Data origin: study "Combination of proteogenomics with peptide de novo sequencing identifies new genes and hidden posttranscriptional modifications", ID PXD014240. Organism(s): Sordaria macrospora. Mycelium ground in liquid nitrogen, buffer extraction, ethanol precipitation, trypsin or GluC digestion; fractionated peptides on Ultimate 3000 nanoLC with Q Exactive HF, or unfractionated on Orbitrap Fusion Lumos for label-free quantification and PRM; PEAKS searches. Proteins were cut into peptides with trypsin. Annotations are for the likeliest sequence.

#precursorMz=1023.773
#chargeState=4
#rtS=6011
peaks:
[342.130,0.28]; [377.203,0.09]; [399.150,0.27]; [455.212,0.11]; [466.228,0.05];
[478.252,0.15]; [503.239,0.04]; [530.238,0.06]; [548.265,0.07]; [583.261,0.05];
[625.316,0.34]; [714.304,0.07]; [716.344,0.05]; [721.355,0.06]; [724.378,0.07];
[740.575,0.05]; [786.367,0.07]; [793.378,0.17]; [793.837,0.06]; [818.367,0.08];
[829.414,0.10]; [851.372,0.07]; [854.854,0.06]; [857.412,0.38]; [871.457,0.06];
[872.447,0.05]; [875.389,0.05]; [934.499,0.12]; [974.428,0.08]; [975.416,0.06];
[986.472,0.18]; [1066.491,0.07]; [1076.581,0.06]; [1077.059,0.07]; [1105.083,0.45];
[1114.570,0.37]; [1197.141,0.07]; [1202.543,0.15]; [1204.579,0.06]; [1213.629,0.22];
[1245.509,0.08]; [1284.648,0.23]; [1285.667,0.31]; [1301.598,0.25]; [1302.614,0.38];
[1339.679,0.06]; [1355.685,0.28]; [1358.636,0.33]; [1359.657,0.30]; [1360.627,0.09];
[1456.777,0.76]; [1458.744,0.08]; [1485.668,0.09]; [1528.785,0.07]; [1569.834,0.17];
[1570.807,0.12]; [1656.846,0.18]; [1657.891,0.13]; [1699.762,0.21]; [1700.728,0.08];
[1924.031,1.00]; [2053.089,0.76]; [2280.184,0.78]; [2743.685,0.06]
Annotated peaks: 377.203 y3 +TEK, 478.252 y4 +T, 625.316 y5 +F, 724.378 y6 +V, 871.457 y7 +F, 986.472 y8 +D, 1114.570 y9 +K, 1213.629 y10 +V, 1355.685 y12 +AA, 1456.777 y13 +T, 1569.834 y14 +I, 1656.846 y15 +S, 1924.031 y18 +GPL, 2053.089 y19 +E, 1076.581 y20 2+ +V, 1105.083 y21 2+ +G, 2280.184 y22 +A, 1197.141 y23 2+ +L, 548.265 b5, 857.412 b8 +TAH, 1202.543 b11 +PTM[Oxidation], 1301.598 b12 +V, 1358.636 b13 +G, 1699.762 b16 +PDE, 829.414 a8, 342.130 internal PDE, 399.150 internal GPDE, 455.212 internal PDEL
Possible sequences:
* IDVGYTAHPTM[Oxidation]VGPDELAGVEGPLSITAAVKDFVFTTEK - confident
PTMs: oxidation on M11
Molecular formula: C184H287N43O60S
Explained intensity: 69%
Backbone bonds with an ion: 23 of 38
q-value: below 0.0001
Source protein: Dienelactone hydrolase domain-containing protein (SMACR_09573, A0A8S8Z9P7)
Position in protein: 150-188
Organism: Sordaria macrospora
Precursor neutral mass: 4091.063 Da
Residues the ladder does not order: I1-Y5, T6-H8, P9-M11, P14-E16, G22-L24, T37-K39